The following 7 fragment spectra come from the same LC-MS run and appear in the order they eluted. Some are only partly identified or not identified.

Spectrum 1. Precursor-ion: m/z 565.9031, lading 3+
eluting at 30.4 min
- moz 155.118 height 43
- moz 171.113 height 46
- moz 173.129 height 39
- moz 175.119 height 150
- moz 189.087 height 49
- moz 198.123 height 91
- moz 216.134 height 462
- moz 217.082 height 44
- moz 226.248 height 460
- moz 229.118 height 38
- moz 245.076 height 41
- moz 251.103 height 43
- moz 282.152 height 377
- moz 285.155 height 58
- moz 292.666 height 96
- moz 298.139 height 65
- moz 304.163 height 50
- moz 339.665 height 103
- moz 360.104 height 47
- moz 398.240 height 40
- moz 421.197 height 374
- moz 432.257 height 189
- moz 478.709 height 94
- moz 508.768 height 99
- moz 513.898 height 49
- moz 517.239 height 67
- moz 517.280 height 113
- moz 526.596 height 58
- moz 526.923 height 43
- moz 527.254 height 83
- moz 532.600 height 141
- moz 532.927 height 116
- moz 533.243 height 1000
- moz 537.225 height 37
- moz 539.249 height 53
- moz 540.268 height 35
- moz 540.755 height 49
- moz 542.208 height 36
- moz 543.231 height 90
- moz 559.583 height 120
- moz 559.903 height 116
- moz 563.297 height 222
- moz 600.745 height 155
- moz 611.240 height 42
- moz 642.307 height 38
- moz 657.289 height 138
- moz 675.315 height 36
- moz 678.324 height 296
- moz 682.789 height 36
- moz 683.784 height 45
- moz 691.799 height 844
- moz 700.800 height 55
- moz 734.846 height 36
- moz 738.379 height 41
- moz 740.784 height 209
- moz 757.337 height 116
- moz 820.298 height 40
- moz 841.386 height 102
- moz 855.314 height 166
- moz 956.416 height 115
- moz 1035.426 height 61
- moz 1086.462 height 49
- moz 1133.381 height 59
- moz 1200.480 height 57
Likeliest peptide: SKS(ph)LDEDYDMKER (98%)
Precursor mass error: +0.9 ppm
Share of listed intensity explained: 72%
Bond coverage: 11 of 12
Annotated peaks: y1 (175.119) | b2-H2O (198.123) | b2 (216.134) | internal DE-CO (217.082) | internal LD (229.118) | internal DE (245.076) | y4++ (282.152) | b3-H3PO4 (285.155) | y2 (304.163) | y5++ (339.665) | internal DED (360.104) | b4-H3PO4 (398.240) | y6++ (421.197) | y3 (432.257) | y7++ (478.709) | precursor-H3PO4+++ (533.243) | y8++ (543.231) | precursor-H2O+++ (559.903) | y4 (563.297) | y9++ (600.745) | b5 (611.240) | b6-H3PO4 (642.307) | y10++ (657.289) | y5 (678.324) | y11-H3PO4++ (691.799) | y11++ (740.784) | b7-H3PO4 (757.337) | y6 (841.386) | b7 (855.314) | y7 (956.416) | b9-H3PO4 (1035.426) | y9 (1200.480)

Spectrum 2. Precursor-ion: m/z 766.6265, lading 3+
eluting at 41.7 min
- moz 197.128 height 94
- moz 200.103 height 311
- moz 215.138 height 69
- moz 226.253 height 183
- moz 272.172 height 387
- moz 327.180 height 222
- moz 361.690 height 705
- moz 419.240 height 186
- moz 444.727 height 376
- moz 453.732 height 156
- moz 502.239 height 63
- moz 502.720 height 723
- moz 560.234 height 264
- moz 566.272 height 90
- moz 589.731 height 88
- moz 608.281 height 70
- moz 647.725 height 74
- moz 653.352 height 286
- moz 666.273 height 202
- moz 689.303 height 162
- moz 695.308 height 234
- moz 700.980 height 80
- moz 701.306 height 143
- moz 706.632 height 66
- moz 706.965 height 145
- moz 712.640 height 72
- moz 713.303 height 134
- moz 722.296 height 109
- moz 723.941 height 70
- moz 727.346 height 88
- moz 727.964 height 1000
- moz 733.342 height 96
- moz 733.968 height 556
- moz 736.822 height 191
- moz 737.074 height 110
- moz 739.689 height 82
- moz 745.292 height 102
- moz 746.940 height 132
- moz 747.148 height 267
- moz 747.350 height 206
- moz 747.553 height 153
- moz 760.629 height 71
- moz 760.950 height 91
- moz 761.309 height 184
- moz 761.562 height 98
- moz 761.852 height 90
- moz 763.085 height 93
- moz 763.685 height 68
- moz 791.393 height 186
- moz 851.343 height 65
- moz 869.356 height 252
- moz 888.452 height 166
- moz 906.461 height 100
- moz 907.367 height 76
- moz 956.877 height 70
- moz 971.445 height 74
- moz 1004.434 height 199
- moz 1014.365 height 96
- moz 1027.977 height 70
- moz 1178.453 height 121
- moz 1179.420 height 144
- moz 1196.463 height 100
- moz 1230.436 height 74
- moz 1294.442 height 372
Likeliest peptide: GAAASAHM(ox)SS(ph)PDDPSS(ph)PHFPR (65%) or GAAASAHM(ox)S(ph)SPDDPSS(ph)PHFPR (20%) or GAAASAHM(ox)SS(ph)PDDPS(ph)SPHFPR (10%)
Too few site-determining ions to place the modification firmly.
Annotated peaks (best match): b3 (200.103) | y2 (272.172) | y5++ (327.180) | y6-H3PO4++ (361.690) | y3 (419.240) | y8-H3PO4++ (453.732) | y8++ (502.720) | y9++ (560.234) | b7 (566.272) | b13++ (647.725) | y5 (653.352) | y11++ (666.273) | b8 (713.303) | y19+++ (723.941) | precursor-H3PO4+++ (733.968) | precursor-CH4SO+++ (745.292) | precursor-H2O+++ (760.629) | precursor-NH3+++ (760.950) | b10-H3PO4 (869.356) | y8-H3PO4 (906.461) | y8 (1004.434) | y17++ (1014.365) | b12 (1179.420) | b13-H3PO4 (1196.463) | b13-CH4SO (1230.436) | b13 (1294.442)

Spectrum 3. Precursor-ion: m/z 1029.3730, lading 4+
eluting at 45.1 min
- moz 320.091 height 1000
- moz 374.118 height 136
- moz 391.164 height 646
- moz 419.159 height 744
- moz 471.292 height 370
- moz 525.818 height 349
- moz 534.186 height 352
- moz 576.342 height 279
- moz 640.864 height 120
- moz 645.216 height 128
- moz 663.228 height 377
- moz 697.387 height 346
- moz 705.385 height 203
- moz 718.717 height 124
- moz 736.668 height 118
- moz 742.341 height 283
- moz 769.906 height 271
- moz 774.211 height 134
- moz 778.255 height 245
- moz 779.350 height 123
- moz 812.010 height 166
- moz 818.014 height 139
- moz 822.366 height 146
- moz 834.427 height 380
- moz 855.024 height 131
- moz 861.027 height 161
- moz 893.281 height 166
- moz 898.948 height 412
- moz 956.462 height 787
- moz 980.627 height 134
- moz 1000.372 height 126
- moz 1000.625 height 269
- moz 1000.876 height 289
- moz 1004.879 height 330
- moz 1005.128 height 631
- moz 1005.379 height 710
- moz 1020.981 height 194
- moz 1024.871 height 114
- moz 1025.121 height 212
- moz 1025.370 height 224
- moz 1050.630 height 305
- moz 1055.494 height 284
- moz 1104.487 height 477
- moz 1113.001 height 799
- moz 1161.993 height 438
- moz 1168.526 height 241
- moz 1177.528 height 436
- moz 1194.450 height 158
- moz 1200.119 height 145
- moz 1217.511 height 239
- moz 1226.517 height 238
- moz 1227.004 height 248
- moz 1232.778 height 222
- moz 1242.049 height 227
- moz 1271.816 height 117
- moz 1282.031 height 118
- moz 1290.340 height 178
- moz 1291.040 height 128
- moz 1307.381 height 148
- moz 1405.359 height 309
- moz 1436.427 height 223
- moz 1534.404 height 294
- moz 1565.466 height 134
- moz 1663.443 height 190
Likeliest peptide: GM(ox)DVDEDDS(ph)DDDEEEDS(ph)EDEEEEETPKKPEPINK (98%)
Precursor mass error: +0.4 ppm
Share of listed intensity explained: 84%
Bond coverage: 23 of 33
Annotated peaks: b3 (320.091) | internal DEE (374.118) | a4 (391.164) | b4 (419.159) | y4 (471.292) | y9++ (525.818) | b5 (534.186) | y10++ (576.342) | y11++ (640.864) | b6-H2O (645.216) | b6 (663.228) | y6 (697.387) | y12++ (705.385) | y13++ (769.906) | b7 (778.255) | y20+++ (818.014) | y14++ (834.427) | y21+++ (861.027) | b8 (893.281) | y15++ (898.948) | y16++ (956.462) | precursor-H3PO4++++ (1004.879) | precursor-H3PO4++++ isotope (1005.128) | precursor-H3PO4++++ 2nd isotope (1005.379) | y17++ (1020.981) | precursor-H2O++++ (1024.871) | precursor-NH3++++ (1025.121) | precursor-NH3++++ isotope (1025.370) | y9 (1050.630) | y18-H3PO4++ (1055.494) | y18++ (1104.487) | y19-H3PO4++ (1113.001) | y19++ (1161.993) | y20-H3PO4++ (1177.528) | y20-H2O++ (1217.511) | y20++ (1226.517) | y30+++ (1232.778) | y21-H3PO4++ (1242.049) | y21-H2O++ (1282.031) | b11 (1290.340) | y21++ (1291.040) | b12-H3PO4 (1307.381) | b12 (1405.359) | b13-H3PO4 (1436.427) | b13 (1534.404) | b14-H3PO4 (1565.466) | b14 (1663.443)

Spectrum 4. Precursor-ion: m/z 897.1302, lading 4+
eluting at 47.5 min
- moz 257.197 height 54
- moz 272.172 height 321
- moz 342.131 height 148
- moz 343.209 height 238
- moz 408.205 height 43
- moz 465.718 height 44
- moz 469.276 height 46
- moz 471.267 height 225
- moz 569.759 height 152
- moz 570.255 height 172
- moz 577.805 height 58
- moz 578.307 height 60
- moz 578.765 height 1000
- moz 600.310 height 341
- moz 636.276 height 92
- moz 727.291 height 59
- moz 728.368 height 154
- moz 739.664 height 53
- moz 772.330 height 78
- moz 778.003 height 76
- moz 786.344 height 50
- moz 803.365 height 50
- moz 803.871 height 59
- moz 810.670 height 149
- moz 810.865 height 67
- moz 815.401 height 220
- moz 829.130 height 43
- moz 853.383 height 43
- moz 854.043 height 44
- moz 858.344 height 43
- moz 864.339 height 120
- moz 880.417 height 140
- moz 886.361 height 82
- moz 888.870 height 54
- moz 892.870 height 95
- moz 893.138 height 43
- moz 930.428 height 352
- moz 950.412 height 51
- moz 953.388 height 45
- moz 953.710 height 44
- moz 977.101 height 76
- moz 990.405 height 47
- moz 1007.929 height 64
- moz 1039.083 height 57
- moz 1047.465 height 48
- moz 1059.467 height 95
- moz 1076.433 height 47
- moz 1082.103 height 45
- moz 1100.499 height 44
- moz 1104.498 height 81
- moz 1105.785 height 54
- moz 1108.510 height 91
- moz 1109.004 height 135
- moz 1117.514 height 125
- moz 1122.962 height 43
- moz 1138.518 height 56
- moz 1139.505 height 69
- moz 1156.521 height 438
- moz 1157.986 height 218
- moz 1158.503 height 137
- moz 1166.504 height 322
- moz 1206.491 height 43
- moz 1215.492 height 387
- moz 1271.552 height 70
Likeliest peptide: KKPDKDVDDLS(ph)QSS(ph)PVDDNADPEDSQEQAPR (45%) or KKPDKDVDDLSQS(ph)S(ph)PVDDNADPEDSQEQAPR (40%) or KKPDKDVDDLS(ph)QS(ph)SPVDDNADPEDSQEQAPR (10%)
Too few site-determining ions to place the modification firmly.
Annotated peaks (best match): b2 (257.197) | y2 (272.172) | internal DPE (342.131) | y3 (343.209) | y7++ (408.205) | y8++ (465.718) | b4 (469.276) | y4 (471.267) | y10-H2O++ (569.759) | y10-NH3++ (570.255) | b10++ (577.805) | b10++ isotope (578.307) | y10++ (578.765) | y5 (600.310) | y11++ (636.276) | y6 (728.368) | b20+++ (772.330) | b14-H3PO4++ (803.365) | b14-H3PO4++ isotope (803.871) | b21+++ (810.670) | y7 (815.401) | precursor-NH3++++ (892.870) | y8 (930.428) | b16++ (950.412) | b25+++ (953.388) | b17++ (1007.929) | b27+++ (1039.083) | y9 (1059.467) | y10-H2O (1138.518) | y10-NH3 (1139.505) | y10 (1156.521) | b20++ (1157.986) | b21-H3PO4++ (1166.504) | b21-H2O++ (1206.491) | b21++ (1215.492) | y11 (1271.552)

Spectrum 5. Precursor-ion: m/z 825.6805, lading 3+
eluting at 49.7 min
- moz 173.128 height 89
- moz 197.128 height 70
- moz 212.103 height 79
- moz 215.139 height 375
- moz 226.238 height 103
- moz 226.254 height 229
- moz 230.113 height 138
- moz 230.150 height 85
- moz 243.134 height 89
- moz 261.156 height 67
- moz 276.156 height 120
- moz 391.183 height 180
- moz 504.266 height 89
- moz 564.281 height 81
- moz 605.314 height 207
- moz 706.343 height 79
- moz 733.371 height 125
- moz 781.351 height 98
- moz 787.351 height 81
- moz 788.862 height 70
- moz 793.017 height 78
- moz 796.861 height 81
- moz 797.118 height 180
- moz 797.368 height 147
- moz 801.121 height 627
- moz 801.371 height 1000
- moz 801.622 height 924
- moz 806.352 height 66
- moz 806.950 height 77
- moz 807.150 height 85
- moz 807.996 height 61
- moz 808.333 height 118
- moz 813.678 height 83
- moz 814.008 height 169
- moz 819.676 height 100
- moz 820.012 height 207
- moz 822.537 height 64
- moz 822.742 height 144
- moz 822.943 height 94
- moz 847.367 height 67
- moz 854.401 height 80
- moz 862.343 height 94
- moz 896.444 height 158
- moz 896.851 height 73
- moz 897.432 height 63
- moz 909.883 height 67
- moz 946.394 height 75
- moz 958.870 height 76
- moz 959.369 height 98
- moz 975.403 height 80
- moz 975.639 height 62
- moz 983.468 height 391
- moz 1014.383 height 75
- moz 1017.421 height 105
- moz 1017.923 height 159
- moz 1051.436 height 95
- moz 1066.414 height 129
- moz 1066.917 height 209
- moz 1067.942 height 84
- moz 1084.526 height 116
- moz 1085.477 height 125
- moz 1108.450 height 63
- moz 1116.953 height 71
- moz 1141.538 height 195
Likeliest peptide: EIS(ph)VDHGSSNNNGTSYQTLDEK (45%) or EISVDHGS(ph)SNNNGTSYQTLDEK (25%) or EISVDHGSS(ph)NNNGTSYQTLDEK (20%)
Too few site-determining ions to place the modification firmly.
Annotated peaks (best match): a2 (215.139) | b2 (243.134) | y2 (276.156) | y3 (391.183) | y4 (504.266) | y5 (605.314) | y6 (733.371) | precursor-H3PO4+++ (793.017) | precursor-H2O+++ (819.676) | precursor-NH3+++ (820.012) | y7 (896.444) | y18-NH3++ (975.403) | y8 (983.468) | y9 (1084.526) | y20-NH3++ (1108.450) | y20++ (1116.953) | y10 (1141.538)

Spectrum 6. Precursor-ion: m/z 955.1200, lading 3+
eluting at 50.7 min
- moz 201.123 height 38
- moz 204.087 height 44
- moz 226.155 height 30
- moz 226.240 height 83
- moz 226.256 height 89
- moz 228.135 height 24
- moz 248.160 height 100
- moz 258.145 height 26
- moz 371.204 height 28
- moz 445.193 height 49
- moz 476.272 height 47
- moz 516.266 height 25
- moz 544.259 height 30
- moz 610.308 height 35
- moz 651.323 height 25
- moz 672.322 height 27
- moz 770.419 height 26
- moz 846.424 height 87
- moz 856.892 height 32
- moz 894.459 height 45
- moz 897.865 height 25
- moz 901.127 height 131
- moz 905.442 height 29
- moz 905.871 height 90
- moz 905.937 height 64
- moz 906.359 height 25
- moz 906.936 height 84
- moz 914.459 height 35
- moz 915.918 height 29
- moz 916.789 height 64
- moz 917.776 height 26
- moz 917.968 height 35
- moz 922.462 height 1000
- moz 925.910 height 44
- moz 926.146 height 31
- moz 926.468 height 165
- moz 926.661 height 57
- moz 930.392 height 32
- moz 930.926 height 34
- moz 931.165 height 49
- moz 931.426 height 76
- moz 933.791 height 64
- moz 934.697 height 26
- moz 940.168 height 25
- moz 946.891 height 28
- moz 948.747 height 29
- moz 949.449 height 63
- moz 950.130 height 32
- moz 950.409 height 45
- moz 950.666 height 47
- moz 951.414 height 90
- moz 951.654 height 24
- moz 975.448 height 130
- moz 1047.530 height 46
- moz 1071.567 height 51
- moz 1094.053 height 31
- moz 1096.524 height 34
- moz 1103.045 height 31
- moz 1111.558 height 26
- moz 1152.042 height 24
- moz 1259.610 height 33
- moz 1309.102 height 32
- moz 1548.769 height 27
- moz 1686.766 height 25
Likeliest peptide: LSDEVQNKPPEQVT(ph)M(ox)PKPGTDVETK (90%)
Precursor mass error: +0.8 ppm
Share of listed intensity explained: 56%
Bond coverage: 9 of 24
Annotated peaks: b2 (201.123) | internal KP (226.155) | internal VQ (228.135) | y2 (248.160) | internal QNK (371.204) | b4 (445.193) | y4 (476.272) | a5 (516.266) | b5 (544.259) | b11-H2O++ (610.308) | y12-H3PO4++ (651.323) | b6 (672.322) | y8 (846.424) | b8 (914.459) | precursor-H3PO4+++ (922.462) | y17-H3PO4++ (926.468) | precursor-CH4SO+++ (933.791) | precursor-NH3+++ (949.449) | y17++ (975.448) | y19-H3PO4++ (1047.530) | y10 (1071.567) | y19++ (1096.524) | y20-H3PO4++ (1111.558) | y20-NH3++ (1152.042) | b23-H3PO4++ (1259.610)

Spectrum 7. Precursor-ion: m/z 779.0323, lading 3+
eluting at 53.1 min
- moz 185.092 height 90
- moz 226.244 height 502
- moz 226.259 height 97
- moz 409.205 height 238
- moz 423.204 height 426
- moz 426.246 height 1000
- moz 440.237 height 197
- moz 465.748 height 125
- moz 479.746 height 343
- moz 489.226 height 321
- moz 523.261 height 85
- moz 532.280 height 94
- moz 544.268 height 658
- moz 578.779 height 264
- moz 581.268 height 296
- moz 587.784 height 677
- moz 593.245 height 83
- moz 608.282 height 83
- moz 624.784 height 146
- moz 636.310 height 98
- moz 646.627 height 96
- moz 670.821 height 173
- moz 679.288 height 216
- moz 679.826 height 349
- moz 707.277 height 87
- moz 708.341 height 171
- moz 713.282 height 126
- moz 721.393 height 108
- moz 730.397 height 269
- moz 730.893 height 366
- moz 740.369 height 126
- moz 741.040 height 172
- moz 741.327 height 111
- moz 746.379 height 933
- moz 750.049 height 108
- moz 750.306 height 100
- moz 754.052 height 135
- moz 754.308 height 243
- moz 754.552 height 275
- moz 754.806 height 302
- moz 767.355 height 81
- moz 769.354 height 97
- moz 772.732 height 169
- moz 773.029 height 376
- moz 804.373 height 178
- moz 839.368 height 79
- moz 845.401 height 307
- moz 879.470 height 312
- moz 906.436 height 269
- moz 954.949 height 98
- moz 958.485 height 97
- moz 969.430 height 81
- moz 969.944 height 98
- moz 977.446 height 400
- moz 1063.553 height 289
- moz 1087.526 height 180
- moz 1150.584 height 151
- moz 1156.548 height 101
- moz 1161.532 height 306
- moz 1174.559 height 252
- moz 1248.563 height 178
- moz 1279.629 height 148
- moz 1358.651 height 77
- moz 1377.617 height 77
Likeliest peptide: IGGSHAANHLESPSPSSLS(ph)PPGR (95%)
Precursor mass error: -0.1 ppm
Share of listed intensity explained: 68%
Bond coverage: 10 of 22
Annotated peaks: internal SP (185.092) | b9++ (423.204) | y4 (426.246) | y9-H3PO4++ (440.237) | b10++ (479.746) | y9++ (489.226) | b6 (523.261) | y11-H3PO4++ (532.280) | b11++ (544.268) | b12-H2O++ (578.779) | y11++ (581.268) | b12++ (587.784) | y5 (593.245) | y12++ (624.784) | b13++ (636.310) | b14-H2O++ (670.821) | b14++ (679.826) | b8 (708.341) | precursor-H3PO4+++ (746.379) | precursor-H2O+++ (773.029) | b9 (845.401) | y9-H3PO4 (879.470) | b19-H3PO4++ (906.436) | b10 (958.485) | y9 (977.446) | y11-H3PO4 (1063.553) | b11 (1087.526) | y12-H3PO4 (1150.584) | b12-H2O (1156.548) | y11 (1161.532) | b12 (1174.559) | y12 (1248.563) | y13-H3PO4 (1279.629) | b14 (1358.651) | y13 (1377.617)

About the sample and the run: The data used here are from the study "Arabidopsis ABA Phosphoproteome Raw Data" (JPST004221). Taxonomy: Arabidopsis thaliana. Recorded for this sample: strain: Col-0; genotype: wild type; material: root; treatment: abscisic acid (ABA); dose: 50 µM; time: 0 min; extract: phosphopeptide enrichment (HAMMOC). Digestion of the proteins employed trypsin. Fragmentation: HCD; instrument: Q Exactive.